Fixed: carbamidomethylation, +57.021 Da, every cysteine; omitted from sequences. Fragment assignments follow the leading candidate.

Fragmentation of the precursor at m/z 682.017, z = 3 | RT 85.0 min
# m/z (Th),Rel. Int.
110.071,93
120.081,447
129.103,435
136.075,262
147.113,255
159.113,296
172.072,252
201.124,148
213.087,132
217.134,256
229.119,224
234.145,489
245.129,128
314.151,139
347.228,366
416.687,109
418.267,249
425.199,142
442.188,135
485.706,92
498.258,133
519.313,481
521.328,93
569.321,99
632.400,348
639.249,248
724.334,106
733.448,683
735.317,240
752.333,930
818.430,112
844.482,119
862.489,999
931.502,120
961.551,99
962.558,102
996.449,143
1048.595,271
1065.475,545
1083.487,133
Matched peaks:
ion	m/z
y1+	147.113
y2+	234.145
y3+	347.228
y4+	418.267
y5+	519.313
y6+	632.400
y7+	733.448
y8+	862.489
y9+	961.551
y10+	1048.595
b2+	172.072
b7+	639.249
b8+	752.333
b9++	425.199
b10+	996.449
b11+	1083.487
y1-H2O+	129.103
y4-NH3++	201.124
y8-H2O+	844.482
b8-NH3+	735.317
b9-NH3++	416.687
b11-H2O+	1065.475
a8+	724.334
internal PF-CO	217.134
internal DL	229.119
internal PF	245.129
immonium H	110.071
immonium F	120.081
y9+ isotope	962.558
ID: GNAGSHDLPFSVETLTALSK (prob. 0.99)
Explained intensity: 85% | Bonds covered: 14 of 19 | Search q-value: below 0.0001 | From protein: Cyclin N-terminal domain-containing protein (A0A3Q7FWS2) | Position in protein: 675-694 | Protein's organism: Solanum lycopersicum | Neutral mass: 2043.029 Da

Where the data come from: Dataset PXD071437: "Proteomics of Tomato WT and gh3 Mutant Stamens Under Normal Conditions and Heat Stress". Biological source: Solanum lycopersicum. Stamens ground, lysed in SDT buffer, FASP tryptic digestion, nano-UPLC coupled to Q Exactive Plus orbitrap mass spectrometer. Sample conditions: strain: Micro-Tom; material: stamens from 10 mm floral buds. The sample was digested using trypsin.